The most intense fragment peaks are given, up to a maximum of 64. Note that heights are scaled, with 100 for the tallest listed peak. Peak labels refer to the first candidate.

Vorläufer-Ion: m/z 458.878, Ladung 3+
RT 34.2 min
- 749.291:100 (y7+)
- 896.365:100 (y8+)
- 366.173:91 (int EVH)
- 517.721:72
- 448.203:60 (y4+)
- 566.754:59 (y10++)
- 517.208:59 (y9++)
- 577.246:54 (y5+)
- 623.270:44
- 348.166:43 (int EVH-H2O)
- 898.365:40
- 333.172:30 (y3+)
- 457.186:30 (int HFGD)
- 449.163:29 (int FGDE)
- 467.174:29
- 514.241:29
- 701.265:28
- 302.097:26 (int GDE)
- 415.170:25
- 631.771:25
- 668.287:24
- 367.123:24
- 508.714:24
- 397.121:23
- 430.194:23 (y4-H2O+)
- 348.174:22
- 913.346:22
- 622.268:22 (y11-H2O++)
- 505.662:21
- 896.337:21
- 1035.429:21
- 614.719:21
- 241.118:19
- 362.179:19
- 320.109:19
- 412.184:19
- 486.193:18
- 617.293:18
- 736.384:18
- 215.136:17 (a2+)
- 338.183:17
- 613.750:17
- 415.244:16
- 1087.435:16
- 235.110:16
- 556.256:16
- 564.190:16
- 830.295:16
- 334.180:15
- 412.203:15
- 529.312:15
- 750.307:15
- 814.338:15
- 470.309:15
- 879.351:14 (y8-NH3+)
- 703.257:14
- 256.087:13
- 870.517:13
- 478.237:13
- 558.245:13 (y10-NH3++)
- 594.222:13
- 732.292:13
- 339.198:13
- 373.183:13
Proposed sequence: IEVHFGDEN[+0.9840]GEK, probability 98%
Formula: C59H87N15O23 | Theoretical neutral mass: 1373.6099 Da | Backbone bonds with an ion: 7 of 11 | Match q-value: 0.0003 | Residues the ladder does not order: I1-E2, G6-D7, G10-K12

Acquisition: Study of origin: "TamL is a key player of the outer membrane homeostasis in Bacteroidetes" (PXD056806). Origin (species): Flavobacterium johnsoniae. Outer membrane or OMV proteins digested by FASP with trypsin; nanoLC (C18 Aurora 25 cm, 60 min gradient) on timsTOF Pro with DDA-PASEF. Conditions of this sample: medium: CYE medium. Protein cleavage by trypsin. Spectrometer: timsTOF Pro.